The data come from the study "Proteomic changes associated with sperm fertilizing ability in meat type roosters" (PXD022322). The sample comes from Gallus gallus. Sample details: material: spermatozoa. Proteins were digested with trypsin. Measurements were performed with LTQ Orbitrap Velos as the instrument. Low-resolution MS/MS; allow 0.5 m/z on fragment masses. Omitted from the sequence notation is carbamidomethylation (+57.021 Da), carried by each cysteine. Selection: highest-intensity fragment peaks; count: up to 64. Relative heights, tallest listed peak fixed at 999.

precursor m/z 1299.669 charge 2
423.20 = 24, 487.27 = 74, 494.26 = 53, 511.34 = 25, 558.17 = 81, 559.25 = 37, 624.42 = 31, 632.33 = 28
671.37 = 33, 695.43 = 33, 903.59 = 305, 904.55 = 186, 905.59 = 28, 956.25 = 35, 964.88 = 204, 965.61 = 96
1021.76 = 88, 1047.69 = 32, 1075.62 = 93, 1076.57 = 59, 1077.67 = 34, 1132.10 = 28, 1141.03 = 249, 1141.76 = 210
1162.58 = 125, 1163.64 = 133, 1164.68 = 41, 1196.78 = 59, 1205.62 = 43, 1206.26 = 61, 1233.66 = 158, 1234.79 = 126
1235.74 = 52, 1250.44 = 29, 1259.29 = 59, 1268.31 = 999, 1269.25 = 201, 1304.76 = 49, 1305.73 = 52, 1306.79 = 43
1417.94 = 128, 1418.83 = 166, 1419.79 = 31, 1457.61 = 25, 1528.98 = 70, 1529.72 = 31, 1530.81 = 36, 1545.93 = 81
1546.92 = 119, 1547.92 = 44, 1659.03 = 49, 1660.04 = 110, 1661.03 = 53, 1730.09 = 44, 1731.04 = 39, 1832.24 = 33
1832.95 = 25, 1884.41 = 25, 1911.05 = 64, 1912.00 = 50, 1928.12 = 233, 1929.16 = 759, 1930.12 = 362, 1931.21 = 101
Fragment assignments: 632.33 [y5] | 903.59 [y8 +TGL] | 1075.62 [y10 +GD] | 1162.58 [y11 +S] | 1233.66 [y12 +A] | 1304.76 [y13 +A] | 1417.94 [y14 +L] | 1545.93 [y15 +Q] | 1659.03 [y16 +L] | 1730.09 [y17 +A] | 1928.12 [y19 +PT] | 964.88 [y19²⁺] | 1141.03 [y23²⁺] | 487.27 [b4] | 558.17 [b5 +A] | 671.37 [b6 +L] | 1528.98 [y15-NH3] | 1911.05 [y19-NH3] | 1047.69 [y21-H2O²⁺] | 1163.64 [b11-H2O] | 1418.83 [b14-H2O] | 559.25 [b5 iso1] | 904.55 [y8 iso1] | 1076.57 [y10 iso1] | 1234.79 [y12 iso1] | 1731.04 [y17 iso1] | 1912.00 [y19-NH3 iso1]
Assignment: [Acetyl]-M[Oxidation]EPAALPTALQLAASGDTGLSLEKR
Probability correct: 99%
Modifications: acetylation on the N-terminus and oxidation on M1; Elemental formula: C111H188N30O39S; Explained intensity: 42%; Cleavages seen: 14 of 24; Organism: Gallus gallus; Measured neutral mass: 2597.323 Da; Residues whose order the peaks leave open: M1-E2, P3-A4, P7-T8, G16-D17, T18-L20, S21-R25